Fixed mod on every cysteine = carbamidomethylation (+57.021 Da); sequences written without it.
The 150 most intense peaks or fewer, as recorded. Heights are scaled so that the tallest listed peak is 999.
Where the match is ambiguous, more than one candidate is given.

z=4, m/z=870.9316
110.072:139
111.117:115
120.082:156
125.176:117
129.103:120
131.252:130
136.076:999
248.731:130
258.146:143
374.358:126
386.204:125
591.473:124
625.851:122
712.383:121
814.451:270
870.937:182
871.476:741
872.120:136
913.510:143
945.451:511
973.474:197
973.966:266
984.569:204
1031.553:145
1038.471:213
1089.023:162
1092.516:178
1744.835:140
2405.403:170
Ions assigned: 110.072 = imm H | 120.082 = imm F | 129.103 = y1-H2O | 136.076 = imm Y | 258.146 = y2-NH3 | 386.204 = y3-H2O | 814.451 = b7 | 913.510 = b8 | 945.451 = y8 | 973.474 = y17++ | 984.569 = b9 | 1092.516 = y9 | 1744.835 = y15
Possible sequences: {"INMKDLVVAYGTTENSPVTFAHFPEDTVEQK": "60%"}
Measured neutral mass: 3479.697 Da

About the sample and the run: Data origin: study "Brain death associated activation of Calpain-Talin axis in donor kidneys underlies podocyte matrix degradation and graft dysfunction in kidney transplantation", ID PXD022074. Sample source (organism): Homo sapiens. Sample conditions: run type: fraction series; material: kidney cortex biopsy, pooled; fraction: gel slice 12. The proteins underwent trypsin digestion. Which instrument? Q Exactive HF.